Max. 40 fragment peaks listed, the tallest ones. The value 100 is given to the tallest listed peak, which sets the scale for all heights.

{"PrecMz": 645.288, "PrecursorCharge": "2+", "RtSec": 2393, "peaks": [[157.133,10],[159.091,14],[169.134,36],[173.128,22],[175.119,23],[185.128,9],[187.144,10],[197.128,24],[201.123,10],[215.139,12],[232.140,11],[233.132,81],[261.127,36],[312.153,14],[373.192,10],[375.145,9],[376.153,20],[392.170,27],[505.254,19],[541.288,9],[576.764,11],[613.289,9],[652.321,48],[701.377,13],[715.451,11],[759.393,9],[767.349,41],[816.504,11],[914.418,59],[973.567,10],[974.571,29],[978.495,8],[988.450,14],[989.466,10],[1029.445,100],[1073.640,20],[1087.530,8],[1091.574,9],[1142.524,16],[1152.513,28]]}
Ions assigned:
mz,ion
175.119,y1
232.140,y2
392.170,y3
505.254,y4
652.321,y5
767.349,y6
914.418,y7
1029.445,y8
1142.524,y9
261.127,b2
376.153,b3
375.145,y3-NH3
197.128,b2-CH4SO
312.153,b3-CH4SO
233.132,a2
613.289,prec-CH4SO++
ID: M[Oxidation]LDFDFLC[Carbamidomethyl]GR [0.99]
Bond coverage: 9 of 9; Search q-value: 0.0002; Precursor neutral mass: 1288.561 Da; Order not shown by the fragments: none

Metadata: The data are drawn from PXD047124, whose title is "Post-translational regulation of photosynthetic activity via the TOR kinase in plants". The sample was taken from Nicotiana benthamiana. Conditions of this sample: material: leaf; treatment: biotin labelling; time: 2 h; extract: streptavidin enrichment of biotinylated proteins. The proteins were cleaved with trypsin. Fragment spectra were generated by HCD and measured on Q Exactive.